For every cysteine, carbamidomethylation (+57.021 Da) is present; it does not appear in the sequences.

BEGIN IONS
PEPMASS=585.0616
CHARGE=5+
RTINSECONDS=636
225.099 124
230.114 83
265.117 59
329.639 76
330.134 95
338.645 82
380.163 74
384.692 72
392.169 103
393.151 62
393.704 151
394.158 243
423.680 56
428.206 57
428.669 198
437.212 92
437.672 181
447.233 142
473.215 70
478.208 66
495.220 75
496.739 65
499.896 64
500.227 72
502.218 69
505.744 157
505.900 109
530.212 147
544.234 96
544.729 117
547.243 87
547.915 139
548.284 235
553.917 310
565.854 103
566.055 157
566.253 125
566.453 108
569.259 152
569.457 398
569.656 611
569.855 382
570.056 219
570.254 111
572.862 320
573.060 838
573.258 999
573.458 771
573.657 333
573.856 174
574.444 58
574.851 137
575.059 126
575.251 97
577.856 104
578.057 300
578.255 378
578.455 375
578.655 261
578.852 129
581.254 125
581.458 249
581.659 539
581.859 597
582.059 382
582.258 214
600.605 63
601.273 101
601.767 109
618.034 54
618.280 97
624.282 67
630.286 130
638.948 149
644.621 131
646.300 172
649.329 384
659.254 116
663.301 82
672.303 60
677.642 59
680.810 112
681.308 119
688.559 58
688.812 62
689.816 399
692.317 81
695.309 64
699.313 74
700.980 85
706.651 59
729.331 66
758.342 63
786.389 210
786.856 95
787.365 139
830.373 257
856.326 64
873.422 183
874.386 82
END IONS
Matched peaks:
y4	447.23
y5 +T	548.28
y6 +T	649.33
y7 +H	786.39
y8 +S	873.42
y8++	437.21
y9++ +H	505.74
y12++ +GSH	646.30
y13++ +S	689.82
y14++ +H	758.34
y14+++	505.90
y15++ +G	786.86
y16++ +S	830.37
y16+++	553.92
y18+++ +DR(+0.98)	644.62
y19+++ +V	677.64
y20+++ +S	706.65
b5	547.24
b6++ +E	338.65
b15+++	544.23
y7-H2O++	384.69
y8-H2O++	428.21
y9-H2O++	496.74
y13-H2O++	680.81
y13-NH3++	681.31
b4-H2O	392.17
b4-NH3	393.15
b5-NH3	530.21
b5-H2O++	265.12
b6-NH3	659.25
b6-H2O++	329.64
b6-NH3++	330.13
b7-NH3++	394.16
b10-NH3++	544.73
precursor-H2O^5	581.46
precursor-NH3^5	581.66
precursor-NH3^5 13C	581.86
precursor-NH3^5 13C2	582.06
precursor-NH3^5 13C3	582.26
y15++ 13C	787.37
Best candidate: QGSHHEQSVDR(+0.98)SGHSGSHHSHTTSQGR
Reliability: uncertain, 60%
Lower-ranked matches: QGSHHEQSVDRSGHSGSHHSHTTSQGR picked at isotope +1 - outside chance, 20%; QGSHHEQ(+0.98)SVDRSGHSGSHHSHTTSQGR - outside chance, 5%
Protein: Filaggrin (FLG, P20930)

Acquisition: Sample: Homo sapiens. Experimental condition: material: reconstructed human epidermis. Enzymatic digestion was performed using trypsin. Instrument = Q Exactive HF.